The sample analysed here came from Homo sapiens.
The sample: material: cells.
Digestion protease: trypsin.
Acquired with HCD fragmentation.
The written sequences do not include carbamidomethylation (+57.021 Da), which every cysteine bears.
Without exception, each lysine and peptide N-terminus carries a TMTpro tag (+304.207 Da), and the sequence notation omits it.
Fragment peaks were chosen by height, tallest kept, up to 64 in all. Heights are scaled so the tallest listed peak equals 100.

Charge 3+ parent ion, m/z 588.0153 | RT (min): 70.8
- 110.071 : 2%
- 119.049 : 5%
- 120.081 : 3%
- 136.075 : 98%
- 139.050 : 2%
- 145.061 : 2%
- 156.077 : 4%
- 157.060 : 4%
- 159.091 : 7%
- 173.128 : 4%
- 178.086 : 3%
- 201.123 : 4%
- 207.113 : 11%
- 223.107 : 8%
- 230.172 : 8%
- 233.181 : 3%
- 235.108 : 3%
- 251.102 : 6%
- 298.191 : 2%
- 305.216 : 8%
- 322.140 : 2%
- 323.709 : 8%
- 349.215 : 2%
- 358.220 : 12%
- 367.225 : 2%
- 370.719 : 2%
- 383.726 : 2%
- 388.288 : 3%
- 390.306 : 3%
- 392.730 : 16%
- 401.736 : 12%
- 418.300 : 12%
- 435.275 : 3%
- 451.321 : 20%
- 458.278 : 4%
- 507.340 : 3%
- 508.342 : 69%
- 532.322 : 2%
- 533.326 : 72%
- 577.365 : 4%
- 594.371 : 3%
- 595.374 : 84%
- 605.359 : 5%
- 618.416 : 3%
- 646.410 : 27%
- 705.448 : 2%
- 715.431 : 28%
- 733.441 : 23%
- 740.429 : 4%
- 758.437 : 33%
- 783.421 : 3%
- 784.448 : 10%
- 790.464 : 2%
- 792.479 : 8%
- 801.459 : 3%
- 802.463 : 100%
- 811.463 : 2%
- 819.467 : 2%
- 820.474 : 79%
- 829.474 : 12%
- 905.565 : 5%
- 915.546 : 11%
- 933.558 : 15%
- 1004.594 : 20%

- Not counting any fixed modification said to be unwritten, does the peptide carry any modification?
  No, nothing to report.

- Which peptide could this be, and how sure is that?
  LDLSSLAYSGK
Match probability: 0.99
Lower-ranked matches: none found

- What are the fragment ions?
  y1 +K (451.321) | y2 +G (508.342) | y3 +S (595.374) | y3(2+) (298.191) | y4 +Y (758.437) | y5 +A (829.474) | b1 +L (418.300) | b2 +D (533.326) | b3 +L (646.410) | b4 +S (733.441) | b5 +S (820.474) | b6 +L (933.558) | b7 +A (1004.594) | y3-18 (577.365) | y4-18 (740.429) | y4-18(2+) (370.719) | y5-18 (811.463) | b4-18 (715.431) | b5-18 (802.463) | b6-18 (915.546) | a1 (390.306) | a3 (618.416) | a4 (705.448) | a5 (792.479) | a6 (905.565) | int SG (145.061) | int LS-28 (173.128) | int LS (201.123) | int AY-28 (207.113) | int YS-28 (223.107) | int AY (235.108) | int YS (251.102) | int AYS (322.140) | imm(Y) (136.075) | tag ion (305.216)